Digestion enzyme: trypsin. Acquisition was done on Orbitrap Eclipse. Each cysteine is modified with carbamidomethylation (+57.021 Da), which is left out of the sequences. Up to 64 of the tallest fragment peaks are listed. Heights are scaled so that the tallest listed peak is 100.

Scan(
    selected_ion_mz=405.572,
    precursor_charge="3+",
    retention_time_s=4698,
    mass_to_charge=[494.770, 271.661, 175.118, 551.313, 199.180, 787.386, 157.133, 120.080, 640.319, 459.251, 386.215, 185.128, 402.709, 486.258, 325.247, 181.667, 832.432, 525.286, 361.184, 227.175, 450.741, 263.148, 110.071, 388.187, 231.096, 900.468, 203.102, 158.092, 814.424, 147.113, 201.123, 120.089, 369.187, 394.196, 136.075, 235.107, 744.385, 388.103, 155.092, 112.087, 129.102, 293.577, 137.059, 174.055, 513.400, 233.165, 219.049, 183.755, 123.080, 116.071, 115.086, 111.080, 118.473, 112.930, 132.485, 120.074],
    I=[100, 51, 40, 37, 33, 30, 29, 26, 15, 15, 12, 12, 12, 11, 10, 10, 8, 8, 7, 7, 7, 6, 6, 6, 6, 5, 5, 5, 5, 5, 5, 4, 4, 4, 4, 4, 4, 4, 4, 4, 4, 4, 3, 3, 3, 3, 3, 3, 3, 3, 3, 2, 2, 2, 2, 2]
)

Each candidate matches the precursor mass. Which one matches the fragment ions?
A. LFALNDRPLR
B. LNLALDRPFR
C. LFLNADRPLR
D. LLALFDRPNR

Option D, LLALFDRPNR.

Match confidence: 99%
Annotated peaks:
112.087,immonium R-NH3
120.080,immonium F
157.133,int(LA-CO)
158.092,y1-NH3+
175.118,y1+
185.128,int(LA)
199.180,a2+
227.175,b2+
263.148,y4-NH3++
271.661,y4++
369.187,y3-NH3+
386.215,y3+
394.196,y6-NH3++
402.709,y6++
450.741,y7-NH3++
459.251,y7++
486.258,y8-NH3++
494.770,y8++
525.286,y4-NH3+
551.313,y9++
640.319,y5-NH3+
787.386,y6-NH3+
900.468,y7-NH3+